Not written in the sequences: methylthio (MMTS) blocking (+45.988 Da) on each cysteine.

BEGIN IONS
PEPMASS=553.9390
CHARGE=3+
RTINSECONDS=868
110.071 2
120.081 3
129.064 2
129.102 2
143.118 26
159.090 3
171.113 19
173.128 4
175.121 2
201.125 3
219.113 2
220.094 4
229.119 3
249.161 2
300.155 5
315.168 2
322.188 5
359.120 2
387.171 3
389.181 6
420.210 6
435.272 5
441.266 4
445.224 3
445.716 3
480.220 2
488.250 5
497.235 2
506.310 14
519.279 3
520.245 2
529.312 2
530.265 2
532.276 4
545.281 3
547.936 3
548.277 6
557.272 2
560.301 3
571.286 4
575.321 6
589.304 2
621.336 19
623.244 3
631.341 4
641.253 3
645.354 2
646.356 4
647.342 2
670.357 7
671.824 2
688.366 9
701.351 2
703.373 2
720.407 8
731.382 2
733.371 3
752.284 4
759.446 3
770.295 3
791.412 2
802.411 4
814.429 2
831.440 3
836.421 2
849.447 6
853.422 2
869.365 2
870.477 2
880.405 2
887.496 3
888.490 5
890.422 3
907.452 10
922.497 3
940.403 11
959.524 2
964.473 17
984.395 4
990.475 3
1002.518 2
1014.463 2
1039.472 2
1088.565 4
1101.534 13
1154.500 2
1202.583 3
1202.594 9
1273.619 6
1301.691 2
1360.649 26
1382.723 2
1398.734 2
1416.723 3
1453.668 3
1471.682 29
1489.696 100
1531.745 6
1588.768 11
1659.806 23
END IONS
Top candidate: AVESATHDEVDALFR (prob. 0.99)
PTMs: none; Error: +3.1 ppm; Explained intensity: 62%; Bond coverage: 14 of 14; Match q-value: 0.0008; Taxon: Trypanosoma brucei; Measured neutral mass: 1658.795 Da
Marked peaks: 110.071 -> Imm-H, 120.081 -> Imm-F, 143.118 -> a2, 171.113 -> b2, 175.121 -> y1, 201.125 -> VE-CO internal, 229.119 -> VE internal, 300.155 -> b3, 322.188 -> y2, 435.272 -> y3, 497.235 -> y13+++, 506.310 -> y4, 547.936 -> p-H2O+++, 621.336 -> y5, 671.824 -> y12-H2O++, 703.373 -> y6-NH3, 720.407 -> y6, 831.440 -> y7-H2O, 849.447 -> y7, 940.403 -> b9, 964.473 -> y8, 1039.472 -> b10, 1101.534 -> y9, 1154.500 -> b11, 1202.583 -> y10, 1273.619 -> y11, 1360.649 -> y12, 1471.682 -> y13-H2O, 1489.696 -> y13, 1588.768 -> y14, 1659.806 -> p
Probable second peptide in the scan: AGDDVLVHYDPM[+15.9949]IAK, 3+, precursor 553.94. Ions: 129.064 -> b2, 359.120 -> b4, 575.321 -> y5, 990.475 -> y8, 1301.691 -> y11, 1416.723 -> y12, 1531.745 -> y13

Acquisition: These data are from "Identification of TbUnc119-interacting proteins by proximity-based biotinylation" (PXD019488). Material from Trypanosoma brucei was analysed. The sample: strain: procyclic form; material: cells; genotype: N-terminal BioID2 fusion of TbUnc119 (3HA-BioID2-TbUnc119), cumate-inducible; treatment: proximity biotinylation bait: TbUnc119; extract: streptavidin affinity-purified biotinylated proteins, on-bead trypsin digest. Protease for the digest: trypsin. What were the spectra measured on? TripleTOF 5600.